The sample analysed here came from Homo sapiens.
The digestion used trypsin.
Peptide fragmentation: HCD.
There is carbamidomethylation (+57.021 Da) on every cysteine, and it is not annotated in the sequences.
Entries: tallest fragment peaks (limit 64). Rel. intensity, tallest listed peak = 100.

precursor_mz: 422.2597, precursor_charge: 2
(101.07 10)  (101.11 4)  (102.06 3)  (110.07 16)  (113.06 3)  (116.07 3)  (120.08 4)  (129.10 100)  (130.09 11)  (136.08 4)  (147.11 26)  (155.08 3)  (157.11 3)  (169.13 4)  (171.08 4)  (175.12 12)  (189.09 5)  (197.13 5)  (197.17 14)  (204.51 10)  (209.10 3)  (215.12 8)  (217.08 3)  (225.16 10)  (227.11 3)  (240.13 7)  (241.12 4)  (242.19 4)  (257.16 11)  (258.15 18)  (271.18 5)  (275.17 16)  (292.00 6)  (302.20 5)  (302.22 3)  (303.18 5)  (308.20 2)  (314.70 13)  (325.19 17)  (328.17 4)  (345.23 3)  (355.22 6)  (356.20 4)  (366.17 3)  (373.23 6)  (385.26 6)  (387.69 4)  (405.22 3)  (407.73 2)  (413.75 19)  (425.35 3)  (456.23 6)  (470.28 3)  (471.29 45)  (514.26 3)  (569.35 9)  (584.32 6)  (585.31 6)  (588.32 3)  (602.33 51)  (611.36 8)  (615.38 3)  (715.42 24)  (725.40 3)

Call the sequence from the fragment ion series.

In neutral form, the 2+ precursor at m/z 422.2597 has a mass of 842.505 Da.

y series (read from the C-terminus; start 19.018, water plus a proton):
y1 147.11: +128.09 = K
y2 275.17: +128.06 = Q
y4 471.29: +196.12 = perhaps P + V (order unknown)
y5 602.33: +131.04 = M
y6 715.42: +113.09 = L/I
Delta (MH+ - last y): 128.09 = K

b ladder (N-terminus first), start = proton (1.007):
b2 242.19: +241.18 = perhaps K + L/I (order unknown)
b3 373.23: +131.04 = M
b4 470.28: +97.05 = P
b5 569.35: +99.07 = V
Whole peptide (MH+, less water) minus the last b ion: 256.15 = perhaps K + Q (order unknown)

The peptide that matches is KIMPVQK, with a calculated mass of 842.505 Da. The mass differences alone cannot distinguish L from I.

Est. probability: 0.99
Fragment ions:
129.10 y1-H2O
602.33 y5
471.29 y4
147.11 y1
715.42 y6
413.75 precursor-NH3++
258.15 y2-NH3
325.19 internal PVQ
275.17 y2
257.16 y2-H2O
130.09 y1-NH3
101.07 imm Q
225.16 b2-NH3
569.35 b5
373.23 b3
456.23 internal MPVQ
585.31 y5-NH3
355.22 b3-H2O
197.13 internal PV
101.11 a1
328.17 internal MPV
242.19 b2
356.20 b3-NH3
169.13 internal PV-CO
470.28 b4
345.23 a3